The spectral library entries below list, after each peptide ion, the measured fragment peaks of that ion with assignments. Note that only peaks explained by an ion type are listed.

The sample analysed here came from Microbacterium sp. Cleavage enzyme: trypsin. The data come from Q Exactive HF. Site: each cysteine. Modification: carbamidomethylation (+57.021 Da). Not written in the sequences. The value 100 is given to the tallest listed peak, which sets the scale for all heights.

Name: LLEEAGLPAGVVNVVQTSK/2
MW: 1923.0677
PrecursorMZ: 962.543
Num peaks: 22
199.180 19 a2
227.174 21 b2
242.150 5 internal-AGL
325.187 16 internal-PAGV
330.130 4 internal-EEA
335.194 5 y3
356.220 6 b3
372.177 6 internal-LEE
443.214 6 internal-LEEA
463.251 6 y4
485.266 7 b4
538.297 5 internal-PAGVVN
562.319 7 y5
585.324 16 a6
595.309 4 b6-H2O
613.318 21 b6
698.406 12 a7
726.402 4 b7
775.432 15 y7
874.495 6 y8
1198.676 100 y12
1368.776 5 y14
Certainty: 0.99